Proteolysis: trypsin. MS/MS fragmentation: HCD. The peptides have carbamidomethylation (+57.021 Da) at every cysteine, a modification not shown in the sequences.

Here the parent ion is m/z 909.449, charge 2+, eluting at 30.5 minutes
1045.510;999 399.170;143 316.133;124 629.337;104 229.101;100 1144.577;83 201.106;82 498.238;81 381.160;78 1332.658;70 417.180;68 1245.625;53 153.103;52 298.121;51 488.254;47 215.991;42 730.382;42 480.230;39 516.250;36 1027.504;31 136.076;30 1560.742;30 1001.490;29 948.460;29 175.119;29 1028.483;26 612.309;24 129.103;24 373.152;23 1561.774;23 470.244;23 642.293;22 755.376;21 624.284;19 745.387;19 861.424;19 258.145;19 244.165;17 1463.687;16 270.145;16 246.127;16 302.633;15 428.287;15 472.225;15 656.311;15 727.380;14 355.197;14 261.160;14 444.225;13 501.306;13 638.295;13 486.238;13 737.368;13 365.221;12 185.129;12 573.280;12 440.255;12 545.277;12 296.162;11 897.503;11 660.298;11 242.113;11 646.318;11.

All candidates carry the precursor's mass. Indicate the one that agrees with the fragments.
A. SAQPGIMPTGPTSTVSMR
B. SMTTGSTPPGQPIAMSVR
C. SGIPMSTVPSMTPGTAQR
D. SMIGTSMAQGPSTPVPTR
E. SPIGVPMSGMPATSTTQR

The answer is SGIPMSTVPSMTPGTAQR, option C. Counting the matched b and y ions gives 1 for A, 1 for B, 14 for C, 1 for D and 3 for E.

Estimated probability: 0.99
What each peak is:
  1045.510 y10+
  316.133 int. PMS
  629.337 y6+
  229.101 int. PM
  1144.577 y11+
  201.106 int. PM-CO
  1332.658 y13+
  417.180 int. PMST
  1245.625 y12+
  298.121 int. PMS-H2O
  730.382 y7+
  516.250 int. PMSTV
  1027.504 y10-H2O+
  1560.742 y15+
  948.460 y9+
  175.119 y1+
  1028.483 y10-NH3+
  612.309 y6-NH3+
  755.376 b8-H2O+
  861.424 y8+
  258.145 b3+
  1463.687 y14+
  656.311 b7-H2O+
  355.197 b4+
  486.238 b5+